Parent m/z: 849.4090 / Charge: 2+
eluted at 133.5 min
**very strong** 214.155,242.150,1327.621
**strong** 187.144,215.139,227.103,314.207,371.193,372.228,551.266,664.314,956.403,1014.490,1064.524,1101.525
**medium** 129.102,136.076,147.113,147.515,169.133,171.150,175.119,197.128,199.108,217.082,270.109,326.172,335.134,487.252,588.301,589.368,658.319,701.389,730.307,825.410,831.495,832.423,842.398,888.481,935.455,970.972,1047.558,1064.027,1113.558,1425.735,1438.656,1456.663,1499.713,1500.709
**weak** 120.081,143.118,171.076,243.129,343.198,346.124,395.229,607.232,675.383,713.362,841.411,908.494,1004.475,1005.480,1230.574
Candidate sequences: {"[+57.0215]-ALEPEPGDMLTDPQK": "70%"}
Peak assignments: 214.155 a2 | 1327.621 y12 | 242.150 b2 | 1101.525 y10 | 371.193 b3 | 215.139 internal-LT | 187.144 internal-LT-28 | 551.266 y10^2+ | 664.314 y12^2+ | 372.228 y3 | 227.103 internal-EP | 1456.663 y13 | 832.423 y7 | 1438.656 y13-18 | 199.108 internal-EP-28 | 147.113 y1 | 588.301 y5 | 217.082 internal-TD | 129.102 y1-18 | 197.128 internal-LT-18 | 270.109 internal-PGD | 487.252 y4 | 701.389 y6 | 343.198 a3 | 1230.574 y11 | 1005.480 y9 isotope | 1004.475 y9

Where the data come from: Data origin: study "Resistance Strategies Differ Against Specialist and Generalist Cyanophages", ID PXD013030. Experimental condition: organism: Synechococcus; treatment: cyanophage infection. Cleavage enzyme: trypsin. Run on Q Exactive, fragmented with HCD.